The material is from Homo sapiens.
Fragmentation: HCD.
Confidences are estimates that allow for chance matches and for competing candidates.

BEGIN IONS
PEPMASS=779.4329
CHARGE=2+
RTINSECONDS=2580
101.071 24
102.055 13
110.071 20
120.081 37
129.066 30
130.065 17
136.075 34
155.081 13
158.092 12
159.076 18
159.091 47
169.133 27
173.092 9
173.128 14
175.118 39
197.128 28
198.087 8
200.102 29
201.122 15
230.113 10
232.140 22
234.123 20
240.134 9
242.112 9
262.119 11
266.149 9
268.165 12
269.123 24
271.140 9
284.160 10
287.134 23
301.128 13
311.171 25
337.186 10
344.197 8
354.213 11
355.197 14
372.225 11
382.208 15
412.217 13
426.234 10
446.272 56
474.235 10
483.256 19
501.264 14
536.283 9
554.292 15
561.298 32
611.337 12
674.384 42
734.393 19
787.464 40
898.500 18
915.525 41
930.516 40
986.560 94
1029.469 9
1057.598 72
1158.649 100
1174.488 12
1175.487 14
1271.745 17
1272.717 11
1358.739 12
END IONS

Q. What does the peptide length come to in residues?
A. It has 16 residues.

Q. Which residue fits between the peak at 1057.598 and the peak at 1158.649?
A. The step is 101.051; threonine (T) has residue mass 101.048 and matches it.

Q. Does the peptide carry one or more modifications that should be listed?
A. Nope.

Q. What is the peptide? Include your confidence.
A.
  GAASLTAAQLLDTLGR (99%)

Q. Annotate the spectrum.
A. 101.071 (a2), 129.066 (b2), 155.081 (internal TA-18), 158.092 (y1-17), 159.076 (internal AS), 173.092 (internal TA), 173.128 (internal SL-28), 175.118 (y1), 200.102 (b3), 201.122 (internal SL), 230.113 (internal AAS), 232.140 (y2), 269.123 (b4-18), 271.140 (internal AAQ), 287.134 (b4), 382.208 (b5-18), 446.272 (y4), 483.256 (b6-18), 501.264 (b6), 554.292 (b7-18), 561.298 (y5), 674.384 (y6), 787.464 (y7), 898.500 (y8-17), 915.525 (y8), 986.560 (y9), 1057.598 (y10), 1158.649 (y11)

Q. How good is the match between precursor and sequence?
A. Taking 779.4334 as the calculated m/z, the error equals -0.6 ppm.

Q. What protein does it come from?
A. Protein FAM83H (FAM83H, Q6ZRV2), residues 810 to 825.

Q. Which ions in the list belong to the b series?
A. b2, b3, b4 and b6.